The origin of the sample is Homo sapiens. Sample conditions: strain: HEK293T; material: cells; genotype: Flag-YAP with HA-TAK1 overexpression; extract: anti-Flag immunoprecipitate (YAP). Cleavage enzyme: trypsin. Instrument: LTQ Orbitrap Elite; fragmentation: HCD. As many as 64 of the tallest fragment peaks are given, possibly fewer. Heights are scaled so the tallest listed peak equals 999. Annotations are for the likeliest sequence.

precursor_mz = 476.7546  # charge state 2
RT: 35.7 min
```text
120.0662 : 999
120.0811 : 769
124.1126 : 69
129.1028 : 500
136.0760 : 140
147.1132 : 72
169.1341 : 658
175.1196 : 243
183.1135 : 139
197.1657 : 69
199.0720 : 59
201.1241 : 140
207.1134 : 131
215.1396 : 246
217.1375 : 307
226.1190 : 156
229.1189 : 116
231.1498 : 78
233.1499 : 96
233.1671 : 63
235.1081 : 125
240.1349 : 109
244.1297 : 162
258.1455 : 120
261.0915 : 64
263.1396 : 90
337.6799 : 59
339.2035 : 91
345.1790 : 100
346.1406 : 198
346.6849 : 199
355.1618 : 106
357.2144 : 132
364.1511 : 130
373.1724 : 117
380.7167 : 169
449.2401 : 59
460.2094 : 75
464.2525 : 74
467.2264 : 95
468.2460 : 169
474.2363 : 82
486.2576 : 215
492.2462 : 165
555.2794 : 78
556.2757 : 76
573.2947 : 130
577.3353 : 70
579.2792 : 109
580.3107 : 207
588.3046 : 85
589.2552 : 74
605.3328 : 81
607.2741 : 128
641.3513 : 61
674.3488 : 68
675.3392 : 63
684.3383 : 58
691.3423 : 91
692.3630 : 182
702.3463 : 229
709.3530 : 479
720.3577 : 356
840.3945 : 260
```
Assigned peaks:
120.0662 y1
233.1499 y2
229.1189 b2
357.2144 b3
486.2576 b4
573.2947 b5
720.3577 b6
215.1396 y2-H2O
449.2401 y4-H2O
339.2035 b3-H2O
555.2794 b5-H2O
702.3463 b6-H2O
201.1241 a2
692.3630 a6
468.2460 parent-NH3++
345.1790 internal KES
346.1406 internal ESF-H2O
355.1618 internal DKE-H2O
364.1511 internal ESF
373.1724 internal DKE
492.2462 internal KESF
120.0811 imm(F)
Best match: LDKESFLT (prob. 0.99)
PTMs: none | Theoretical neutral mass: 951.4913 Da | Cleavages seen: 6 of 7 | Organism: Homo sapiens | Termini: one end was not made by the enzyme | Stretches of unproven order: L1-D2